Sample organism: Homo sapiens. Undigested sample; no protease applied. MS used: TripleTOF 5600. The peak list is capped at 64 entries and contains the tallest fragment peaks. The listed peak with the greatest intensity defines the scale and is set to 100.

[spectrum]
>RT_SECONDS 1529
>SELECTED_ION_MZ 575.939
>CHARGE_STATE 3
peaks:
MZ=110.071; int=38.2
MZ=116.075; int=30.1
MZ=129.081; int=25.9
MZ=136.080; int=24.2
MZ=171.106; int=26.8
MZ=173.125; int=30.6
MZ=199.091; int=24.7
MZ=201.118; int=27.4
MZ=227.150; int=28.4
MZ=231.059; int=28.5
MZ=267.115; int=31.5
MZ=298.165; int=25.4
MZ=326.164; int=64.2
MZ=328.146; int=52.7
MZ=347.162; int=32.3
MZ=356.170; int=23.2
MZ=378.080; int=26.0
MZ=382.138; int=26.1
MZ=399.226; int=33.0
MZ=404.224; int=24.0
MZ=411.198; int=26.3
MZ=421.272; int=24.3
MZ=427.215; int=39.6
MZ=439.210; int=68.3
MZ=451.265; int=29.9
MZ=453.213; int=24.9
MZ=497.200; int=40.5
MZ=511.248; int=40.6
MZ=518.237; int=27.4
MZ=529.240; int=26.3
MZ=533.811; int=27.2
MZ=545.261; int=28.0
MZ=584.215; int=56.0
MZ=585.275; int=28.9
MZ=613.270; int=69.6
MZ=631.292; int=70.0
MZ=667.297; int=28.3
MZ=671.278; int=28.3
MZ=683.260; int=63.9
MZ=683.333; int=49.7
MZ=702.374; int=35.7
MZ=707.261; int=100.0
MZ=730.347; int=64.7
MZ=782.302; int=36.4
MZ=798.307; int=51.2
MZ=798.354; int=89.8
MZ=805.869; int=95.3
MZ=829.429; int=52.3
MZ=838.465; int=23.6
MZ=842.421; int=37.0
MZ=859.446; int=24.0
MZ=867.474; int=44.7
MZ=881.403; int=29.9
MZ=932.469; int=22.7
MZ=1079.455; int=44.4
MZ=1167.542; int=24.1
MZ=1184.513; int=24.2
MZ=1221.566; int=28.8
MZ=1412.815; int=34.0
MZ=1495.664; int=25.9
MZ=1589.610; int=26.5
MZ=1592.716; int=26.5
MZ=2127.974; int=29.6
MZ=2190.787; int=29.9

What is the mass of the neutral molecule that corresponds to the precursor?
That works out to 1724.795 Da: (m/z − 1.00728) × 3.

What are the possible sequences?
TPEVTCVVVDVSHEDP (prob. 99%)

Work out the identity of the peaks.
110.071 (imm H); 116.075 (y1+); 171.106 (a2+); 326.164 (internal-PEV); 328.146 (b3+); 382.138 (internal-HED); 399.226 (a4+); 427.215 (b4+); 453.213 (internal-VSHE); 497.200 (y4+); 584.215 (y5+); 613.270 (b6-H2O+); 631.292 (b6+); 730.347 (b7+); 798.307 (y7+); 805.869 (b15++); 829.429 (b8+); 1495.664 (b14+); 1592.716 (b15-H2O+)

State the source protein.
Immunoglobulin gamma-1 heavy chain (P0DOX5), residues 258 to 273; the same sequence is also encoded elsewhere (other genes: 3).

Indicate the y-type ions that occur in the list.
y1, y4, y5 and y7.